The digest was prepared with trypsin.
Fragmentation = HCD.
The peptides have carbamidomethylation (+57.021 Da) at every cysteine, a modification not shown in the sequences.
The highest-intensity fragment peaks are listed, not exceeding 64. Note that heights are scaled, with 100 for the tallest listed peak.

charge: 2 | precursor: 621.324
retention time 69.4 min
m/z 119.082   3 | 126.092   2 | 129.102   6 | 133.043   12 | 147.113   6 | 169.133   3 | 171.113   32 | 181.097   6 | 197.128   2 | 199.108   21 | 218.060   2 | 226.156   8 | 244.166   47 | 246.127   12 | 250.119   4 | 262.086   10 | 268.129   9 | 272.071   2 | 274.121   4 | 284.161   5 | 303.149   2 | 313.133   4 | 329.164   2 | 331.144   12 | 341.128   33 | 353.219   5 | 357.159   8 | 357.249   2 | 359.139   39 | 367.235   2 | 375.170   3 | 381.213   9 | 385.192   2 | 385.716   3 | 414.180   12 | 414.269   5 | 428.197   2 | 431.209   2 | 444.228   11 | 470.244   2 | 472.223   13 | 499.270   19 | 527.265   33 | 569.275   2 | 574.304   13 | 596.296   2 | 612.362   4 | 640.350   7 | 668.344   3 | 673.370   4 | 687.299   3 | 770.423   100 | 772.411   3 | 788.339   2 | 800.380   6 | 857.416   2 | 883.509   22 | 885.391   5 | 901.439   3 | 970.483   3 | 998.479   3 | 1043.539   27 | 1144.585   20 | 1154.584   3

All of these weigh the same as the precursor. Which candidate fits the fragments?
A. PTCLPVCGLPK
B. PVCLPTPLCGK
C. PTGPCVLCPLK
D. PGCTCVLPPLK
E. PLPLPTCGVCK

Option A.

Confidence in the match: firm
Fragment assignments: 129.10 [y1-H2O+] | 133.04 [immonium C(cam)] | 147.11 [y1+] | 169.13 [PV-CO internal] | 171.11 [a2+] | 181.10 [b2-H2O+] | 197.13 [PV internal] | 199.11 [b2+] | 218.06 [CG internal] | 226.16 [y2-H2O+] | 244.17 [y2+] | 246.13 [CL-CO internal] | 262.09 [TC internal] | 274.12 [CL internal] | 331.14 [a3+] | 341.13 [b3-H2O+] | 357.16 [PVC internal] | 357.25 [y3+] | 359.14 [b3+] | 375.17 [TCL internal] | 385.72 [y7++] | 414.18 [PVCG internal] | 414.27 [y4+] | 428.20 [CGLP internal] | 444.23 [a4+] | 470.24 [CLPV internal] | 472.22 [b4+] | 527.27 [PVCGL internal] | 569.28 [b5+] | 574.30 [y5+] | 640.35 [a6+] | 668.34 [b6+] | 673.37 [y6+] | 770.42 [y7+] | 883.51 [y8+] | 885.39 [b8+] | 970.48 [a9+] | 998.48 [b9+] | 1043.54 [y9+] | 1144.59 [y10+]